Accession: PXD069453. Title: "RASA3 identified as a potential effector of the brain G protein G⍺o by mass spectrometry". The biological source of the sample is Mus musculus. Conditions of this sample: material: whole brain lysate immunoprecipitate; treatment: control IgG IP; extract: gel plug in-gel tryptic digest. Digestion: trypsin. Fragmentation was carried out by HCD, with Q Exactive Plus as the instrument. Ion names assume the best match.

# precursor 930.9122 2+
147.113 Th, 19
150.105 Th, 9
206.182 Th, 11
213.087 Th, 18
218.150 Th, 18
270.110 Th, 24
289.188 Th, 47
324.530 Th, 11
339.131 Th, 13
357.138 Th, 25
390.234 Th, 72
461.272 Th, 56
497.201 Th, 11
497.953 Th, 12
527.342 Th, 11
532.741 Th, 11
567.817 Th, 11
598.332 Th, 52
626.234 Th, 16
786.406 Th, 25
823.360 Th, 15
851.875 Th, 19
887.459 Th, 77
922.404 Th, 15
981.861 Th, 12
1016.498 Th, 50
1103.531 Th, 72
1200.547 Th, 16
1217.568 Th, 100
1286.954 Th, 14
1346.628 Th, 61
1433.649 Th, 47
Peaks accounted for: 147.113 is y1, 213.087 is internal PD, 218.150 is y2, 270.110 is internal GPD, 289.188 is y3, 357.138 is internal SGPD, 390.234 is y4, 461.272 is y5, 497.201 is b6-H2O, 598.332 is y6, 626.234 is b7-H2O, 786.406 is y8, 823.360 is y16²⁺, 851.875 is y17²⁺, 887.459 is y9, 922.404 is parent-NH3²⁺, 1016.498 is y10, 1103.531 is y11, 1200.547 is y12-NH3, 1217.568 is y12, 1346.628 is y13, 1433.649 is y14
Candidate: ASGPDSENSETSTHATAAK, 0.99
Modified residues: none
Chemical formula: C73H117N23O34
Error: -1.9 ppm
Cleavages seen: 15 of 18
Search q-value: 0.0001
Precursor neutral mass: 1859.810 Da
Order taken from the database: A1-S2, P4-D5, S12-T13